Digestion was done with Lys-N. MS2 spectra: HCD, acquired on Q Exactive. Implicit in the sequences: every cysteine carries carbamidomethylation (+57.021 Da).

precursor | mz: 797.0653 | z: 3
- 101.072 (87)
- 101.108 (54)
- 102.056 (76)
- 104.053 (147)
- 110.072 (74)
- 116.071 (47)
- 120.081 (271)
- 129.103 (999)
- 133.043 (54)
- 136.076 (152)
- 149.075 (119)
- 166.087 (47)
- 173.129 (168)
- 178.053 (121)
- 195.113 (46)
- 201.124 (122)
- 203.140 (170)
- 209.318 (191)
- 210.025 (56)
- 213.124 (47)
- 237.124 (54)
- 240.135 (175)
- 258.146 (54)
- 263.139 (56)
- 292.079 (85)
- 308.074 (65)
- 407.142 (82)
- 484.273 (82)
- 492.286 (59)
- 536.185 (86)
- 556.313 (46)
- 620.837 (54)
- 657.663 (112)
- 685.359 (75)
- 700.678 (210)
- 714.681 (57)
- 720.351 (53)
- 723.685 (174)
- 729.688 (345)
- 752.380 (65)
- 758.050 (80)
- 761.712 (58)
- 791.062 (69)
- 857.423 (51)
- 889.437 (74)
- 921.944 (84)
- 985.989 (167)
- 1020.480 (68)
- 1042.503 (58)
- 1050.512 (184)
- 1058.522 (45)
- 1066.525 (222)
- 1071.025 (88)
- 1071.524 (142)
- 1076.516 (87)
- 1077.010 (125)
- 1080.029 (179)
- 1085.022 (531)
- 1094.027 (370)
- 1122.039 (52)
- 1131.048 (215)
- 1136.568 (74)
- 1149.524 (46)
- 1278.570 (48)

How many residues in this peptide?
Length: 20 residues.

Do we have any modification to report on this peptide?
No reportable modification.

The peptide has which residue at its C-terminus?
Alanine, symbol A.

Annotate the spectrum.
203.140 = y(2) | 889.437 = y(8) | 1020.480 = y(9) | 1149.524 = y(10) | 1278.570 = y(11) | 1066.525 = y(18)(2+) | 1131.048 = y(19)(2+) | 258.146 = b(2) | 492.286 = b(8)(2+) | 556.313 = b(9)(2+) | 620.837 = b(10)(2+) | 685.359 = b(11)(2+) | 985.989 = b(16)(2+) | 1050.512 = b(17)(2+) | 1094.027 = b(18)(2+) | 1122.039 = y(19)-H2O(2+) | 240.135 = b(2)-H2O | 1085.022 = b(18)-H2O(2+) | 101.108 = a(1) | 791.062 = precursor-H2O(3+) | 101.072 = Q immonium | 102.056 = E immonium | 104.053 = M immonium

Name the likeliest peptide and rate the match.
KENQIRTLQEEMARQDESIA
Chance of being right: 0.99